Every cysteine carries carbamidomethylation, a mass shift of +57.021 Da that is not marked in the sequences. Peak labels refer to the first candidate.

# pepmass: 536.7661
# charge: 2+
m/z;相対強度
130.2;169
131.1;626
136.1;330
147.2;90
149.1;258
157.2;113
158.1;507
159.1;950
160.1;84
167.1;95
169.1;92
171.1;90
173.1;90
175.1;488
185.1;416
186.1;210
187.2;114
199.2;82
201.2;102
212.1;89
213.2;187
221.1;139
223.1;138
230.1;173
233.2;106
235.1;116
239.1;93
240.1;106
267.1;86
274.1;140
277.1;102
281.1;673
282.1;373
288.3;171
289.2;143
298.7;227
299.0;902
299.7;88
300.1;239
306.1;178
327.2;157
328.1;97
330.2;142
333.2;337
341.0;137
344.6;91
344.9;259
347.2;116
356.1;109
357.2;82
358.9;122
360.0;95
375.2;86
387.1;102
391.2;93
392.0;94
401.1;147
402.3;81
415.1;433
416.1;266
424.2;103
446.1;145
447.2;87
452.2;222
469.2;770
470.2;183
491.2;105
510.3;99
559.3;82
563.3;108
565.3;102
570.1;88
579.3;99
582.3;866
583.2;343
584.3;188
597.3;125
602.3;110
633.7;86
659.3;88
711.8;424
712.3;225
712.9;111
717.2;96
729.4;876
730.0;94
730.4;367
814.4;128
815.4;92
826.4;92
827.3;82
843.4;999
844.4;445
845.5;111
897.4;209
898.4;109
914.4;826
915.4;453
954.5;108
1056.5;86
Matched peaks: 131.1 is a2, 136.1 is imm Y, 158.1 is y1-NH3, 159.1 is b2, 175.1 is y1, 212.1 is b3-H2O, 230.1 is b3, 306.1 is y2, 452.2 is y3-NH3, 469.2 is y3, 470.2 is y3 iso1, 491.2 is b5, 565.3 is y4-NH3, 582.3 is y4, 583.2 is y4 iso1, 729.4 is y5, 826.4 is y6-NH3, 843.4 is y6, 844.4 is y6 iso1, 897.4 is y7-NH3, 914.4 is y7, 915.4 is y7 iso1
Suggested sequence: SAANFLYMR
Match probability: 0.99
Mods: none
Elemental formula: C48H73N13O13S
Calculated mass: 1071.5172 Da
Protein match: Histidinol-phosphate aminotransferase (hisC, Q10VS0)
Location: 308-316
Protein's organism: Trichodesmium erythraeum
Observed mass: 1071.518 Da
Order not shown by the fragments: S1-A2

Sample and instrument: Sample origin: Trichodesmium erythraeum IMS101. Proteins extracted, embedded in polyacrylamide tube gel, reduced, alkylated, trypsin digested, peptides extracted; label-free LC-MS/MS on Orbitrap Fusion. The sample: strain: IMS101. Enzyme: trypsin. Instrument of acquisition: Orbitrap Fusion. Low-resolution MS/MS; allow 0.5 m/z on fragment masses.